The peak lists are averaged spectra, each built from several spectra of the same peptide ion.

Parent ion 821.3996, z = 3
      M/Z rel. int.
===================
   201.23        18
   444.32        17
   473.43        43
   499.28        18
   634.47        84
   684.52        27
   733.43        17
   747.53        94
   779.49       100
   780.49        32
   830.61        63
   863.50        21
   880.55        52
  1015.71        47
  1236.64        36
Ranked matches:
* HPWNLMTTSADEGQFLNM[Oxidation]LIK: possible, 60%
* something unlisted: possible, 40%
Labelled peaks: 779.49 (b6+), 747.53 (y6+), 634.47 (y5+), 880.55 (b7+), 1236.64 (b11-H2O+), 780.49 (b6+ iso1), 863.50 (b7-NH3+)

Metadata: This one is from Zea mays. The technique used to fragment the peptides was HCD. Fragment masses are of low resolution, good to about 0.5 m/z.